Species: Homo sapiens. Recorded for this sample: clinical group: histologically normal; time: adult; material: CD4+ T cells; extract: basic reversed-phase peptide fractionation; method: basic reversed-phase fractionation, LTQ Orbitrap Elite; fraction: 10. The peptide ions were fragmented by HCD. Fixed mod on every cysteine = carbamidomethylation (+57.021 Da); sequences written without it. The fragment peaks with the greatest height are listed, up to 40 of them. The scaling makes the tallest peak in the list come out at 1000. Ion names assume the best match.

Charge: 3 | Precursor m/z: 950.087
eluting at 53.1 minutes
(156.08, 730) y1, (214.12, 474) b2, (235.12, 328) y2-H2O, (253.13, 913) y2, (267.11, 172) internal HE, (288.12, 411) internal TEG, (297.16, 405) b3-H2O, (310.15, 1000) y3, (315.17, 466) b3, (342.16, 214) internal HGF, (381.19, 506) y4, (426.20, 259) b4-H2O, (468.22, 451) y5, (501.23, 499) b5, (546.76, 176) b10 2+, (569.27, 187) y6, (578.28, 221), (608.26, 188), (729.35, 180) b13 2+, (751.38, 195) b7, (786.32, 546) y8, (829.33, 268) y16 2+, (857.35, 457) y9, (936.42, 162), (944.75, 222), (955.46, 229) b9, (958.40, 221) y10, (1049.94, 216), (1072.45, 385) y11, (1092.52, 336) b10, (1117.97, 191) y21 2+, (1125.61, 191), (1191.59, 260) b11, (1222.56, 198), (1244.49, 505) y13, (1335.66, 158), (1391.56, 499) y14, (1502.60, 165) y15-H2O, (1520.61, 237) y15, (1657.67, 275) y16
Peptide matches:
  (carb)-GLTEGLHGFHVHEFGDNTAGCTSAGPH	near certain, 99%
Modified residues: carbamylation on the N-terminus
Intensity explained: 89%
Bond coverage: 21 of 26
Taxon: Homo sapiens
Order not shown by the fragments: G1-L2, E4-G5, G8-F9, G15-D16, G20-C21